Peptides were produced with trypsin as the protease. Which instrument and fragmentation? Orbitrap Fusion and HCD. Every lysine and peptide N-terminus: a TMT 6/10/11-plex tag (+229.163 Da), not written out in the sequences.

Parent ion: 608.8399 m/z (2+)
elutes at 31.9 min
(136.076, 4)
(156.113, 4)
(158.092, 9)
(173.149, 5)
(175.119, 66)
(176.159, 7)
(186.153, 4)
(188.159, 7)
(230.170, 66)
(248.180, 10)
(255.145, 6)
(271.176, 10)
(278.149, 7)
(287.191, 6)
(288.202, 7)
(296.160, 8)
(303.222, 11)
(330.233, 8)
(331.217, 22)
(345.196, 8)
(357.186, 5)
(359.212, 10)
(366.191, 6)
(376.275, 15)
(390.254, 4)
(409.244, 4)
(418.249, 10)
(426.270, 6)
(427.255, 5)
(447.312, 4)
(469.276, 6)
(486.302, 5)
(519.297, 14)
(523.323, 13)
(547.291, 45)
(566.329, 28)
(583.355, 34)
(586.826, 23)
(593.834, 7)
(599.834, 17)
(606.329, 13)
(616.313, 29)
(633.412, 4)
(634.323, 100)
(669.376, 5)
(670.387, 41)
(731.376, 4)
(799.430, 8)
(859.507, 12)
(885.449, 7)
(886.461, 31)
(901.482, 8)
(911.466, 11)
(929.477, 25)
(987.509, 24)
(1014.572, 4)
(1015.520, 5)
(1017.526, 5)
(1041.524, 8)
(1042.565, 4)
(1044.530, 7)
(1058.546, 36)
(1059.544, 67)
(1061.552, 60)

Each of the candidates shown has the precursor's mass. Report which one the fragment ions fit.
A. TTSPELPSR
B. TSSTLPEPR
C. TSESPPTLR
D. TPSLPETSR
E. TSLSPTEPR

Chosen: C (TSESPPTLR). Compare the matched b and y ions: 5 for A, 7 for B, 14 for C, 4 for D and 6 for E.

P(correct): 0.99
Matched peaks:
175.12 y1
288.20 y2
486.30 y4
583.36 y5
670.39 y6
799.43 y7
886.46 y8
331.22 b1
418.25 b2
547.29 b3
634.32 b4
731.38 b5
929.48 b7
1042.57 b8
158.09 y1-NH3
271.18 y2-NH3
469.28 y4-NH3
566.33 y5-NH3
616.31 b4-H2O
911.47 b7-H2O
303.22 a1
390.25 a2
519.30 a3
606.33 a4
901.48 a7
599.83 parent-H2O++
278.15 PPT-H2O internal
296.16 PPT internal
409.24 PPTL internal
230.17 tag ion